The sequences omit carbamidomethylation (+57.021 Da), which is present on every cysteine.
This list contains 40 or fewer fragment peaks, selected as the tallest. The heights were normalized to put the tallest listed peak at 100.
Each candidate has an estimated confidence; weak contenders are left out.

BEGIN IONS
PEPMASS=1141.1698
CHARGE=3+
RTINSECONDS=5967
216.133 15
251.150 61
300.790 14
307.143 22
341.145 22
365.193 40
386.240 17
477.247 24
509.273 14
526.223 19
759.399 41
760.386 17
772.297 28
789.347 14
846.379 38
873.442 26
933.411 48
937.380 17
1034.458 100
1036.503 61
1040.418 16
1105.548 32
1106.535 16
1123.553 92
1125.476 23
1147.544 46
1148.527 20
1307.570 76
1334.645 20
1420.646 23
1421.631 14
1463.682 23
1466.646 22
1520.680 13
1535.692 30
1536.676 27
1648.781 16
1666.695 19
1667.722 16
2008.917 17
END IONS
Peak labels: y2 = 307.143, y4 = 477.247, y8 = 937.380, y10 = 1125.476, b2 = 251.150, b3 = 365.193, b8 = 873.442, b9 = 1036.503, b10 = 1123.553, b12 = 1334.645, b13 = 1463.682, b15 = 1648.781, b10-H2O = 1105.548, b10-NH3 = 1106.535, internal PNE = 341.145, internal PPTVN = 509.273, internal PNEGQ = 526.223
Candidates, best first:
- LHNPPTVNYSPNEGQM(ox)DLCITSGCQDGLCK [strong]
PTMs: oxidation on M16 | Chemical formula: C140H221N41O51S4 | Precursor error: +1.0 ppm | Share of listed intensity explained: 44% | Backbone bonds with an ion: 12 of 29 | Source protein: Kynurenine/alpha-aminoadipate aminotransferase, mitochondrial (Aadat, Q64602) | Protein positions: 94-123 | Observed mass: 3420.488 Da | Residues the ladder does not order: L1-H2, P4-N8, P11-N12, G14-Q15, M16-I20, T21-S22, G23-D26, G27-L28, C29-K30

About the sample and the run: Source species: Rattus norvegicus. Cleavage enzyme: trypsin. The peptide ions were fragmented by HCD; the mass spectrometer was Q Exactive.